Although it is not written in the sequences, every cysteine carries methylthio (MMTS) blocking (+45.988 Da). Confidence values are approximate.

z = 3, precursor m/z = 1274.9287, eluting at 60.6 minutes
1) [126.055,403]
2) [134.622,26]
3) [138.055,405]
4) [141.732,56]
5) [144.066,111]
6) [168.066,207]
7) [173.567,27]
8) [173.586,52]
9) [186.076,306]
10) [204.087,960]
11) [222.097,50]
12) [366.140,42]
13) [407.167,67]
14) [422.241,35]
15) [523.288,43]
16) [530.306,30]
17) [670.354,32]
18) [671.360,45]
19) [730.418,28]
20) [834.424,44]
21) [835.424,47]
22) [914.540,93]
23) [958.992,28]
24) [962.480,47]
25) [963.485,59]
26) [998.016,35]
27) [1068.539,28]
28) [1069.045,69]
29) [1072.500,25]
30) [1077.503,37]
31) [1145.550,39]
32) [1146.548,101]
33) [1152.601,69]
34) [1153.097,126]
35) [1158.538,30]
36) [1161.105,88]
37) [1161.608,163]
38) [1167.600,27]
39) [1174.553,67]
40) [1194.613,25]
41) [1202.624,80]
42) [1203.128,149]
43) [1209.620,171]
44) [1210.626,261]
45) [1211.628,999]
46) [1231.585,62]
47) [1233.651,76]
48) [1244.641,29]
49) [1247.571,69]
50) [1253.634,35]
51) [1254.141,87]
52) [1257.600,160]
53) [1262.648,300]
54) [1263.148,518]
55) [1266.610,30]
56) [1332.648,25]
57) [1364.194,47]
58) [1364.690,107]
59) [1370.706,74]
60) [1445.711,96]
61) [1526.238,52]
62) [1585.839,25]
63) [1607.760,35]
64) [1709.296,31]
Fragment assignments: [(138.06, "oxonium HexNAc fragment"), (144.07, "oxonium HexNAc fragment"), (168.07, "oxonium HexNAc-2H2O"), (186.08, "oxonium HexNAc-H2O"), (204.09, "oxonium HexNAc"), (366.14, "oxonium HexHexNAc"), (530.31, "y4"), (730.42, "y6"), (914.54, "y8"), (1161.11, "Y0²⁺"), (1161.61, "Y0²⁺ iso1"), (1233.65, "y11"), (1262.65, "Y1²⁺"), (1263.15, "Y1²⁺ iso1"), (1364.19, "Y2²⁺"), (1364.69, "Y2²⁺ iso1"), (1370.71, "y12"), (1526.24, "Y4²⁺")]
Peptide call: LFQPN(+1501.56)HTIHGFDLASINIQR [0.90]
Chemical formula: C163H256N36O69
Precursor error: +0.3 ppm
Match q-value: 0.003
Species: Mus musculus
Stretches of unproven order: L1-I8, G10-D12, L13-A14, S15-I16, N17-R20

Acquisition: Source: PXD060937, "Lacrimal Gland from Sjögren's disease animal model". Sample source (organism): Mus musculus. Recorded for this sample: material: lacrimal gland; strain: NOR/LtJ (NOD-derived); health: Sjögren's disease model (dry eye); time: 38 weeks of age; extract: urea lysate, S-Trap tryptic digest. Proteins were subjected to digestion with trypsin. These are HCD spectra acquired on Orbitrap Fusion ETD.